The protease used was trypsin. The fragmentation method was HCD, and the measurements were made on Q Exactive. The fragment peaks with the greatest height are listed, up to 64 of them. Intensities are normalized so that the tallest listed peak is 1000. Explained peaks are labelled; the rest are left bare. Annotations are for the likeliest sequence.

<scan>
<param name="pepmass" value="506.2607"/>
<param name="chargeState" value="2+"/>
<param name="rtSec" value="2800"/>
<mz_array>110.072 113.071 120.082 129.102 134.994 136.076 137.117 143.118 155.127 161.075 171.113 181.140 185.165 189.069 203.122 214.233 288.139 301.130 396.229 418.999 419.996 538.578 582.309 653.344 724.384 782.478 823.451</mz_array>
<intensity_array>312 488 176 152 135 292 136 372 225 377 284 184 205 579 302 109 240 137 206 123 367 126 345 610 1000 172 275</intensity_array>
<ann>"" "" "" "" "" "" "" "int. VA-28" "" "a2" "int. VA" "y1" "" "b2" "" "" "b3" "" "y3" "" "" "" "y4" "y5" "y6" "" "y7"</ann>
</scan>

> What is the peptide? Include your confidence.
GMVAAWSQR(+6.02) (very strong)

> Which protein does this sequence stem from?
Ribosyldihydronicotinamide dehydrogenase [quinone] (NQO2, P16083), residues 203 to 211.

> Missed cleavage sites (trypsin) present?
Missed sites: 0.

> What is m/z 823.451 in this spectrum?
At m/z 823.451: y7, corresponding to the last 7 residues (VAAWSQR), charge 1+.